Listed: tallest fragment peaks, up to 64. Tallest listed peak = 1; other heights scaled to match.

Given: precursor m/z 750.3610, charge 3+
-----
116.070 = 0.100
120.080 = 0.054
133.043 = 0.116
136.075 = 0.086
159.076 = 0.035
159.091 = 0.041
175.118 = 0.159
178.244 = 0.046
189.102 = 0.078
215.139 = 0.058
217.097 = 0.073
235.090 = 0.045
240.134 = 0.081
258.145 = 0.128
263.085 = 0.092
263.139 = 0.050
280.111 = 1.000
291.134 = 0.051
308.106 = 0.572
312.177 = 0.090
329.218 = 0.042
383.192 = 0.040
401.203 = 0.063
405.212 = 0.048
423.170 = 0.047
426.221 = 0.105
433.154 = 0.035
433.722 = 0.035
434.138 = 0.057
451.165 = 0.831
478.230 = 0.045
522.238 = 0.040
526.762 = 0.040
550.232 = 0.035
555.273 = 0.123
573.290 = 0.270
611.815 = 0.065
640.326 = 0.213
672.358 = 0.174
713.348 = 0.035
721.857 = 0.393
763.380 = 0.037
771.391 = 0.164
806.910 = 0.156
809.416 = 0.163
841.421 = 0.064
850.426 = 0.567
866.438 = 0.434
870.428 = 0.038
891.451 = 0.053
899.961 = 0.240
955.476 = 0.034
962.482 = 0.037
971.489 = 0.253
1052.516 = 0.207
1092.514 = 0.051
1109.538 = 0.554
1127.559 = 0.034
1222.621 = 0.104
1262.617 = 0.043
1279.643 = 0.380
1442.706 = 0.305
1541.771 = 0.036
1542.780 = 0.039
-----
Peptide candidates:
  C(cam)FE(me)VSAVYGLGWGHVFNHR (very likely, 90%)
Mods: carbamidomethylation on C1 and methylation on E3; Calculated monoisotopic mass: 2248.0636 Da; Precursor mass error: -1.1 ppm; Share of listed intensity explained: 92%; Backbone bonds with an ion: 17 of 18; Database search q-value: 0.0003
Ions assigned: 120.080 [imm F]; 133.043 [a(1)+]; 136.075 [imm Y]; 159.076 [int. SA]; 159.091 [imm W]; 175.118 [y(1)+]; 240.134 [int. VSA-H2O]; 258.145 [int. VSA]; 263.139 [int. VY]; 280.111 [a(2)+]; 291.134 [int. FE(me)]; 308.106 [b(2)+]; 312.177 [y(2)+]; 401.203 [int. E(me)VSA]; 405.212 [y(6)++]; 423.170 [a(3)+]; 426.221 [y(3)+]; 433.154 [b(3)-H2O+]; 433.722 [y(7)++]; 451.165 [b(3)+]; 522.238 [a(4)+]; 526.762 [y(8)++]; 550.232 [b(4)+]; 555.273 [y(9)++]; 573.290 [y(4)+]; 611.815 [y(10)++]; 640.326 [y(11)++]; 672.358 [y(5)+]; 713.348 [y(12)-NH3++]; 721.857 [y(12)++]; 771.391 [y(13)++]; 806.910 [y(14)++]; 809.416 [y(6)+]; 841.421 [y(15)-H2O++]; 850.426 [y(15)++]; 866.438 [y(7)+]; 891.451 [y(16)-NH3++]; 899.961 [y(16)++]; 962.482 [y(17)-H2O++]; 971.489 [y(17)++]; 1052.516 [y(8)+]; 1092.514 [y(9)-NH3+]; 1109.538 [y(9)+]; 1222.621 [y(10)+]; 1262.617 [y(11)-NH3+]; 1279.643 [y(11)+]; 1442.706 [y(12)+]; 1541.771 [y(13)+]; 1542.780 [y(13)+ 13C]

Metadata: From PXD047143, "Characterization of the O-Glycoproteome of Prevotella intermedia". Sample species: Prevotella intermedia ATCC 25611 = DSM 20706. Recorded for this sample: strain: ATCC 25611. The digest was prepared with trypsin. Acquisition was done on Orbitrap Fusion Lumos.